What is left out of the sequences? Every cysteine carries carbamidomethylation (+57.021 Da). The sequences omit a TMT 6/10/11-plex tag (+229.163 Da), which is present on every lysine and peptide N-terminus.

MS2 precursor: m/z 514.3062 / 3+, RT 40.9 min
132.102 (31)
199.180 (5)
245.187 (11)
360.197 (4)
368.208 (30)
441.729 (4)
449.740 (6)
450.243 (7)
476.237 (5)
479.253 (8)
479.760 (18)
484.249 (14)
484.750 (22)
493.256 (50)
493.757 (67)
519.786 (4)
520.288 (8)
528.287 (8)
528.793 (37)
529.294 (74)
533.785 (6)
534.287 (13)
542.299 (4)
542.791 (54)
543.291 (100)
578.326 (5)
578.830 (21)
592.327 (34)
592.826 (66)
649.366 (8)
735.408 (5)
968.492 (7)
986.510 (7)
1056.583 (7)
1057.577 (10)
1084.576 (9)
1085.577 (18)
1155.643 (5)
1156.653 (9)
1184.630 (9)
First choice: LIVFENPNIPR
ID confidence: doubtful
Observed mass: 1539.897 Da
Peak labels:
- 484.75: y8-H2O^2
- 493.76: y8^2
- 534.29: y9-H2O^2
- 543.29: y9^2
- 968.49: y8-H2O
- 986.51: y8
- 1085.58: y9
- 1156.65: b8

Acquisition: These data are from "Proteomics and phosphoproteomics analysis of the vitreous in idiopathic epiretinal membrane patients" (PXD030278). The analysed material came from Homo sapiens. Conditions of this sample: material: vitreous humor. Cleavage enzyme: trypsin. Setup: Orbitrap Exploris 480, HCD.